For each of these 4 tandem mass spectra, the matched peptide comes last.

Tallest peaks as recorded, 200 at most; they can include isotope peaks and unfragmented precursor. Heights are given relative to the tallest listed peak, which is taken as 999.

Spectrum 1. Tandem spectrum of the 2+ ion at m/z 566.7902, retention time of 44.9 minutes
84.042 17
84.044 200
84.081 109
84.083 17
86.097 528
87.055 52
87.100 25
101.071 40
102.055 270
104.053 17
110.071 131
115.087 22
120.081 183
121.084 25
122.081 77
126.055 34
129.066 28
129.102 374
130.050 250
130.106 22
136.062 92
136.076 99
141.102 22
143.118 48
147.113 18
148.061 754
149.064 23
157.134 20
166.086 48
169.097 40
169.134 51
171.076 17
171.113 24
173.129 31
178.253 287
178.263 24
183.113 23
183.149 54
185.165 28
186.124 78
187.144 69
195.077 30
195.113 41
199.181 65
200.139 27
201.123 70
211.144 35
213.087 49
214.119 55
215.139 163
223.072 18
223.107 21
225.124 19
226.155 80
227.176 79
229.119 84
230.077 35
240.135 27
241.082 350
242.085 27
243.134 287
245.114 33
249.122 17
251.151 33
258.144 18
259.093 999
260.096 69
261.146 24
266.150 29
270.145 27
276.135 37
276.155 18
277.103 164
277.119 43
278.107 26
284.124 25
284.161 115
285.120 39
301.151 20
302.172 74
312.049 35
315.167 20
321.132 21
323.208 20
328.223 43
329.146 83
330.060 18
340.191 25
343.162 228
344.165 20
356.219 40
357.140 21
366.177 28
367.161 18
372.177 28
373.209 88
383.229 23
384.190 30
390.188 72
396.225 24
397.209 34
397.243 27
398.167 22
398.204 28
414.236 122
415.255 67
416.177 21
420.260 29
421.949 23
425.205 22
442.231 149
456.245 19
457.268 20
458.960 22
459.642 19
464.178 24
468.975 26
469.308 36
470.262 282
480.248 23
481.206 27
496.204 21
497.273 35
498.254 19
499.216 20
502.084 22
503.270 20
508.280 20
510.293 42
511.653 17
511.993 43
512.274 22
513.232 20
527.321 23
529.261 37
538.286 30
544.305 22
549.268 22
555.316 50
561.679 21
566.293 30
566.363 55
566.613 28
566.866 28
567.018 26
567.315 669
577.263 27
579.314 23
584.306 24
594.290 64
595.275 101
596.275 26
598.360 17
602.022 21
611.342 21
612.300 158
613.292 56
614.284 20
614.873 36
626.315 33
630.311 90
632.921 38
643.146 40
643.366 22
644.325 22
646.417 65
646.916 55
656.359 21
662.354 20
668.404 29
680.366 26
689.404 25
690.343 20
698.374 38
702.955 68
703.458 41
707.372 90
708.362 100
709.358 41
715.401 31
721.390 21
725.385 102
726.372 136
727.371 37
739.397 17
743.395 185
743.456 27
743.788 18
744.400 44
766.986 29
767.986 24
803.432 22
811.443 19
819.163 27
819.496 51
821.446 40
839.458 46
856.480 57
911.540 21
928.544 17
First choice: LDNVSTLLEE (0.99)
Calculated mass: 1131.5659 Da; Precursor mass error: -0.1 ppm; Explained intensity: 48%; Backbone bonds with an ion: 8 of 9; Neutral mass: 1131.566 Da
Fragment assignments: immonium E-H2O = 84.044, immonium L/I = 86.097, immonium N = 87.055, immonium L/I 13C = 87.100, immonium E = 102.055, y1-H2O = 130.050, y1 = 148.061, y1 13C = 149.064, NV-CO internal = 186.124, TL-CO internal = 187.144, LL-CO internal = 199.181, a2 = 201.123, NV internal = 214.119, TL internal = 215.139, LE-H2O internal = 225.124, LL internal = 227.176, b2 = 229.119, DN internal = 230.077, LE internal = 243.134, y2-H2O = 259.093, y2-H2O 13C = 260.096, y2 = 277.103, y2 13C = 278.107, STL-H2O internal = 284.161, NVS internal = 301.151, STL internal = 302.172, a3 = 315.167, TLL internal = 328.223, DNV internal = 329.146, b3 = 343.162, b3 13C = 344.165, LLE internal = 356.219, y3-H2O = 372.177, y3 = 390.188, a4 = 414.236, STLL internal = 415.255, DNVS internal = 416.177, b4-NH3 = 425.205, b4 = 442.231, TLLE internal = 457.268, y4 = 503.270, b5 = 529.261, b6-H2O = 612.300, b6 = 630.311, a7 = 715.401, b7-H2O = 725.385, b7-NH3 = 726.372, b7-NH3 13C = 727.371, b7 = 743.395, b7 13C = 744.400, b8-NH3 = 839.458, b8 = 856.480

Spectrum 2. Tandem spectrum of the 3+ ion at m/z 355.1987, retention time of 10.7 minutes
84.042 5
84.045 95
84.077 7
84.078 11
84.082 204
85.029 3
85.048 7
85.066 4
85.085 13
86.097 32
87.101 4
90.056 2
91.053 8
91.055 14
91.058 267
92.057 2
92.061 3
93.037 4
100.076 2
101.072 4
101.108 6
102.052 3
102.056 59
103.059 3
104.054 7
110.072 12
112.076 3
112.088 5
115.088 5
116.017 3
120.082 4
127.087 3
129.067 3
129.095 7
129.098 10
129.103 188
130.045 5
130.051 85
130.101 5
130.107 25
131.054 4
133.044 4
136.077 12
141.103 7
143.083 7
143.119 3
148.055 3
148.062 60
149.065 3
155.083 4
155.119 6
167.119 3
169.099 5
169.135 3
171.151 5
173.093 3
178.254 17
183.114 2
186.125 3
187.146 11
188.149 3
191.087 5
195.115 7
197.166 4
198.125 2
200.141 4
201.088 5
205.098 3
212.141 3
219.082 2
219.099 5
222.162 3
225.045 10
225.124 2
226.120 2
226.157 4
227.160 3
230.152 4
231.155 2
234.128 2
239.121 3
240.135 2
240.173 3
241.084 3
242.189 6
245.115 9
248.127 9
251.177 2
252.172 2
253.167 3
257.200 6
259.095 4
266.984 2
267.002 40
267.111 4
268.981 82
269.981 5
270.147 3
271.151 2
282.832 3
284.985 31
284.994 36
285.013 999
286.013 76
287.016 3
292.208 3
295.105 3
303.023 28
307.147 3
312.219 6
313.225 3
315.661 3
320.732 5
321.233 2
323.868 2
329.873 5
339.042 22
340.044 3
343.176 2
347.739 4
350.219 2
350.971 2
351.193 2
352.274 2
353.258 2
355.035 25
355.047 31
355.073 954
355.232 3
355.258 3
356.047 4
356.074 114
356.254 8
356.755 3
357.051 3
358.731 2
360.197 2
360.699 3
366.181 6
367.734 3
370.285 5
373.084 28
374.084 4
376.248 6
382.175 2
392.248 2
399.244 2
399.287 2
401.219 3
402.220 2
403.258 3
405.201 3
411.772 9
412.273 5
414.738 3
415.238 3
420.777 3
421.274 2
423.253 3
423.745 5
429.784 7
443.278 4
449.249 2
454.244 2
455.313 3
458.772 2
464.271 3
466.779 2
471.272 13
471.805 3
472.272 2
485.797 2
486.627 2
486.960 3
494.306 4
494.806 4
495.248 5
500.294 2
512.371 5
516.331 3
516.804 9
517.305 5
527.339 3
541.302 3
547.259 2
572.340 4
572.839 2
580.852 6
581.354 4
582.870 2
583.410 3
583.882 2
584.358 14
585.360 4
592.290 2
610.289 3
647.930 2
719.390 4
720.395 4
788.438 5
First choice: KKLKSMEAE (0.90)
Calculated mass: 1062.5743 Da; Precursor mass error: -0.1 ppm; Explained intensity: 19%; Backbone bonds with an ion: 5 of 8; Neutral mass: 1062.574 Da
Fragment assignments: immonium E-H2O = 84.045, immonium K-NH3 = 84.082, immonium L/I = 86.097, immonium L/I 13C = 87.101, a1 = 101.108, immonium E = 102.056, immonium E 13C = 103.059, immonium M = 104.054, b2 2+ = 129.103, y1-H2O = 130.051, y1-H2O 13C = 131.054, y1 = 148.062, y1 13C = 149.065, y2-H2O = 201.088, y2 = 219.099, b2-NH3 = 240.173, b2 = 257.200, b6-NH3 2+ = 350.219, b3-H2O = 352.274, b3-NH3 = 353.258, b6 2+ = 358.731, b3 = 370.285, b7-NH3 2+ = 414.738, b7-NH3 2+ 13C = 415.238, b7 2+ = 423.253, b8 2+ = 458.772

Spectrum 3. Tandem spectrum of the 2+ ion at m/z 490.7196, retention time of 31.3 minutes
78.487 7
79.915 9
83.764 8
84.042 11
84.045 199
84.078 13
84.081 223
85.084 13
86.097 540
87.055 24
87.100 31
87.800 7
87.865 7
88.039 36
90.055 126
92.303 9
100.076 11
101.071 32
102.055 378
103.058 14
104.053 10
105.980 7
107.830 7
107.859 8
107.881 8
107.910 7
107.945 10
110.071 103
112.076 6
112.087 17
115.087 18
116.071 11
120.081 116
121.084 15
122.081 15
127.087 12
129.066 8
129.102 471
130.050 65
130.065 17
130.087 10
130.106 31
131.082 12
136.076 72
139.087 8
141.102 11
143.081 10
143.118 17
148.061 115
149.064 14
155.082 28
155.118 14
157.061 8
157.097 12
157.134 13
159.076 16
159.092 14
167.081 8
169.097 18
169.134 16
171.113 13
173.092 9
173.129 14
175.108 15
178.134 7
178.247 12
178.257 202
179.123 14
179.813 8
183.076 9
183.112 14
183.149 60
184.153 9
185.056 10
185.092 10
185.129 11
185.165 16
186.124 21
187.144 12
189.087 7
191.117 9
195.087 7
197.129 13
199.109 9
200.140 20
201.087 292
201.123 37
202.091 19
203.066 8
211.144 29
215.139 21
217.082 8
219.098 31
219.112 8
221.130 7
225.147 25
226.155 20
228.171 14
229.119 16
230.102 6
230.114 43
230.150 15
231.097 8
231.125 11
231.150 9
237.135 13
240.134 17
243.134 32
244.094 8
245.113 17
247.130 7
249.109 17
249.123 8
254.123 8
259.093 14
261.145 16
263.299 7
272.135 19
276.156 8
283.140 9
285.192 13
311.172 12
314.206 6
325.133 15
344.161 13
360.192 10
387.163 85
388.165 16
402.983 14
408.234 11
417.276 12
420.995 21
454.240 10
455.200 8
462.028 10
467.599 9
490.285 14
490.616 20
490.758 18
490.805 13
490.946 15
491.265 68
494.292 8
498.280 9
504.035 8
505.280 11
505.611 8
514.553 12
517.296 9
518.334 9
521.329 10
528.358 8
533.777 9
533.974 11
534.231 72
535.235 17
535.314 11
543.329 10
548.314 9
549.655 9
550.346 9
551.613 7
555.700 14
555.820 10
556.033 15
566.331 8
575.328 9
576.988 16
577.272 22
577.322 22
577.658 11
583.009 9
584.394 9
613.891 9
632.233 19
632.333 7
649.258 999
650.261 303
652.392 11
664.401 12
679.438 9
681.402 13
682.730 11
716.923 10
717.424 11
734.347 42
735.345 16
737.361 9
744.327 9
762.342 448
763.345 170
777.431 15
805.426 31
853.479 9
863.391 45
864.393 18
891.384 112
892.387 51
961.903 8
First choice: RDDFDLEA (0.98)
Calculated mass: 979.4247 Da; Precursor mass error: -0.0 ppm; Explained intensity: 57%; Backbone bonds with an ion: 6 of 7; Neutral mass: 979.425 Da
Fragment assignments: immonium E-H2O = 84.045, immonium L/I = 86.097, immonium L/I 13C = 87.100, immonium D = 88.039, y1 = 90.055, immonium E = 102.055, immonium E 13C = 103.058, immonium R-NH3 = 112.087, immonium F = 120.081, immonium F 13C = 121.084, y2-H2O = 201.087, DL-CO internal = 201.123, y2-H2O 13C = 202.091, LE-CO internal = 215.139, y2 = 219.098, DL internal = 229.119, LE internal = 243.134, b2-H2O = 254.123, b2 = 272.135, b5 2+ = 325.133, b3 = 387.163, b3 13C = 388.165, b4 = 534.231, b4 13C = 535.235, b5-NH3 = 632.233, b5 = 649.258, b5 13C = 650.261, a6 = 734.347, a6 13C = 735.345, b6-H2O = 744.327, b6 = 762.342, b6 13C = 763.345, a7 = 863.391, a7 13C = 864.393, b7 = 891.384, b7 13C = 892.387

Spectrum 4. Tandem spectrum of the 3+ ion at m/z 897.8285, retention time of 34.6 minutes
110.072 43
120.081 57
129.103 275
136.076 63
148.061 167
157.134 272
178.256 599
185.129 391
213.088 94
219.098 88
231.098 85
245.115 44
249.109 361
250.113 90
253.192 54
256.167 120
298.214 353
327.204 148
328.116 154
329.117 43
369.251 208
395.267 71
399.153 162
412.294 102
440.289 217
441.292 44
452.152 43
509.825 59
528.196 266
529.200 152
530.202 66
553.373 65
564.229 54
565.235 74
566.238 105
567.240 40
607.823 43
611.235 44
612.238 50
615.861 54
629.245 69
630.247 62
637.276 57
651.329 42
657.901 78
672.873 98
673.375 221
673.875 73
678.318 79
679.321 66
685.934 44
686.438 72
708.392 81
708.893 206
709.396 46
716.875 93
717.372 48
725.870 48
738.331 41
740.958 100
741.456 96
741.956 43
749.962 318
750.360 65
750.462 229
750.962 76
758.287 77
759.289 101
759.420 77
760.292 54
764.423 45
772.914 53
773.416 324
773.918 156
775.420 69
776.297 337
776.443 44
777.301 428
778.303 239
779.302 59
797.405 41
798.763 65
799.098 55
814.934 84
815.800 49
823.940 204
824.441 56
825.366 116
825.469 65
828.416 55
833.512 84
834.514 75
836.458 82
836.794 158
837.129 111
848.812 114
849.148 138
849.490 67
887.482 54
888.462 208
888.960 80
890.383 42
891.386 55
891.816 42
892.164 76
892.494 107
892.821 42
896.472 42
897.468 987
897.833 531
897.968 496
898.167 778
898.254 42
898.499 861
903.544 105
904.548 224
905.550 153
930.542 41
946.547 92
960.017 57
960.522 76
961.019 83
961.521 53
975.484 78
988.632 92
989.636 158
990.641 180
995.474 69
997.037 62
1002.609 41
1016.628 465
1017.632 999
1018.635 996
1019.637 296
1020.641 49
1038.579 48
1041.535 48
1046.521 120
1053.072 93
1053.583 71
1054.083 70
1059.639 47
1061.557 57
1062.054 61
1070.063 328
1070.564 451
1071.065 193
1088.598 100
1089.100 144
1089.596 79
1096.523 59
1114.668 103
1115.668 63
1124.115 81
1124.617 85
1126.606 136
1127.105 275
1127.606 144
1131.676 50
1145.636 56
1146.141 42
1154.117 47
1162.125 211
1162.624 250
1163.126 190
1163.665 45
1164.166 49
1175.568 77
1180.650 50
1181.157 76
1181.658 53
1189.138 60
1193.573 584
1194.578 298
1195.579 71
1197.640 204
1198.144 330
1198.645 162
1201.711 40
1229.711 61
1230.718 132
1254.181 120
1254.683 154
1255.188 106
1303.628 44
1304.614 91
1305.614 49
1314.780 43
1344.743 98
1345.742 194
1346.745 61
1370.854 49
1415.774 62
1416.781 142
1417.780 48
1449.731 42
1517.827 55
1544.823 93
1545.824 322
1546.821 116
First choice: ALLAALGYKNVKKQPTGLSKEDFAE (0.99)
Calculated mass: 2690.4643 Da; Precursor mass error: -0.2 ppm; Explained intensity: 41%; Backbone bonds with an ion: 17 of 24; Neutral mass: 2690.464 Da
Fragment assignments: immonium F = 120.081, immonium Y = 136.076, y1 = 148.061, a2 = 157.134, b2 = 185.129, y2 = 219.098, LAA internal = 256.167, b3 = 298.214, b4 = 369.251, a5 = 412.294, b5 = 440.289, b5 13C = 441.292, b6 = 553.373, b13 2+ = 685.934, b13 2+ 13C = 686.438, y6 = 738.331, b14-H2O 2+ = 740.958, b14-H2O 2+ 13C = 741.456, b14-H2O 2+ 13C2 = 741.956, b14 2+ = 749.962, b14 2+ 13C = 750.462, b14 2+ 13C2 = 750.962, y22 3+ = 798.763, y22 3+ 13C = 799.098, y7 = 825.366, y23 3+ = 836.458, y23 3+ 13C = 836.794, y23 3+ 13C2 = 837.129, precursor-NH3 3+ = 892.164, precursor-NH3 3+ 13C = 892.494, precursor-NH3 3+ 13C2 = 892.821, precursor 3+ = 897.833, precursor 3+ 13C = 898.167, precursor 3+ 13C2 = 898.499, y17 2+ = 960.017, y17 2+ 13C = 960.522, y17 2+ 13C2 = 961.019, y17 2+ 13C3 = 961.521, y9 = 995.474, y19-NH3 2+ = 1061.557, y19-NH3 2+ 13C = 1062.054, y19 2+ = 1070.063, y19 2+ 13C = 1070.564, y19 2+ 13C2 = 1071.065, y10 = 1096.523, b11 = 1114.668, b11 13C = 1115.668, y20 2+ = 1126.606, y20 2+ 13C = 1127.105, y20 2+ 13C2 = 1127.606, y21 2+ = 1162.125, y21 2+ 13C = 1162.624, y21 2+ 13C2 = 1163.126, b22 2+ = 1163.665, b22 2+ 13C = 1164.166, y11-H2O = 1175.568, y22-NH3 2+ = 1189.138, y11 = 1193.573, y11 13C = 1194.578, y11 13C2 = 1195.579, y22 2+ = 1197.640, y22 2+ 13C = 1198.144, y22 2+ 13C2 = 1198.645, y23 2+ = 1254.181, y23 2+ 13C = 1254.683, y23 2+ 13C2 = 1255.188, y12-H2O = 1303.628, y12-NH3 = 1304.614, y12-NH3 13C = 1305.614, b13 = 1370.854, y13 = 1449.731

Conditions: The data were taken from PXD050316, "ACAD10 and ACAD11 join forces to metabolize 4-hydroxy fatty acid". The biological material was derived from Homo sapiens. Sample details: material: cell lysate affinity pull-down; extract: anti-HA pull-down. Proteins were cut into peptides with Glu-C. Spectra were acquired by HCD fragmentation; the instrument was Orbitrap Fusion Lumos.